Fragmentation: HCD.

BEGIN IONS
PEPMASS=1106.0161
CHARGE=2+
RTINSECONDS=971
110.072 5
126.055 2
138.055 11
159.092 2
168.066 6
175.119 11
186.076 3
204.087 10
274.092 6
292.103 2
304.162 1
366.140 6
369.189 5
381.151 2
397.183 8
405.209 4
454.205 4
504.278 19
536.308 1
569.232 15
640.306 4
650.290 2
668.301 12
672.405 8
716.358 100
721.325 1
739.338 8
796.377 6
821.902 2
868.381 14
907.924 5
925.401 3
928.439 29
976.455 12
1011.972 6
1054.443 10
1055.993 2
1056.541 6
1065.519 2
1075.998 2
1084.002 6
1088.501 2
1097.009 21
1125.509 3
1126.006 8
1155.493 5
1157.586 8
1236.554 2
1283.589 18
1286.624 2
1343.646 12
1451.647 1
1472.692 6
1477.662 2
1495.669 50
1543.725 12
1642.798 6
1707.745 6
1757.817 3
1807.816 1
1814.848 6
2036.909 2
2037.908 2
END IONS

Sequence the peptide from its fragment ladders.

Precursor at m/z 1106.0161 and 2+, hence neutral mass 2210.018 Da.

From the C-terminus, the y series, with water plus one proton (19.018) as its origin:
y1 175.119: +156.101 = R
y2 304.162: +129.043 = E
y3 405.209: +101.047 = T
y4 504.278: +99.069 = V
y6 716.358: +212.080 = possibly D + P
y8 928.439: +212.081 = possibly D + P
y9 1056.541: +128.102 = K
y10 1157.586: +101.045 = T
y11 1286.624: +129.038 = E
y12 1343.646: +57.022 = G
y13 1472.692: +129.046 = E
y14 1543.725: +71.033 = A
y15 1642.798: +99.073 = V
y16 1757.817: +115.019 = a gap consistent with D
y17 1814.848: +57.031 = G
Gap from the last y ion to MH+: 396.18 = an unread stretch

b series from the N-terminal end, starting value H+ (1.007):
b(n) 397.183: +396.176 = an unread stretch
b(n) 454.205: +57.022 = G
b(n) 569.232: +115.027 = a gap consistent with D
b(n) 668.301: +99.069 = V
b(n) 739.338: +71.037 = A
b(n) 868.381: +129.043 = E
b(n) 925.401: +57.020 = G
b(n) 1054.443: +129.042 = E
b(n) 1155.493: +101.050 = T
b(n) 1283.589: +128.096 = K
b(n) 1495.669: +212.080 = possibly D + P
b(n) 1707.745: +212.076 = possibly D + P
b(n) 2036.909: +329.164 = an unread stretch
Last b ion to MH+ minus water: 156.11 = R

Putting the steps together: <396.176>G<115.027>VAEGETK<212.080><212.076>VTER. This is not a full sequence.

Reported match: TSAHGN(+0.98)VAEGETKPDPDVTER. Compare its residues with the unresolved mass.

The gap of 396.176 is TSAH, calculated 396.176.
The gap of 115.027 is N(+0.98), calculated 115.027.
The gap of 212.080 is PD, calculated 212.080.
The gap of 212.076 is PD, calculated 212.080.
Its calculated mass is 2210.009 Da, and the precursor gives 2210.018.

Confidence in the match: 99%
Ion assignments: 110.072 = imm. H, 175.119 = y1+, 304.162 = y2+, 369.189 = a4+, 381.151 = int AHGN(+0.98), 397.183 = b4+, 405.209 = y3+, 454.205 = b5+, 504.278 = y4+, 569.232 = b6+, 640.306 = a7+, 650.290 = b7-H2O+, 668.301 = b7+, 716.358 = y6+, 721.325 = b8-H2O+, 739.338 = b8+, 821.902 = y15++, 868.381 = b9+, 907.924 = y17++, 925.401 = b10+, 928.439 = y8+, 976.455 = y18++, 1011.972 = y19++, 1054.443 = b11+, 1056.541 = y9+, 1097.009 = precursor-H2O++, 1155.493 = b12+, 1157.586 = y10+, 1283.589 = b13+, 1286.624 = y11+, 1343.646 = y12+, 1472.692 = y13+, 1477.662 = b15-H2O+, 1495.669 = b15+, 1543.725 = y14+, 1642.798 = y15+, 1707.745 = b17+, 1757.817 = y16+, 1814.848 = y17+, 2036.909 = b20+, 2037.908 = b20+ iso1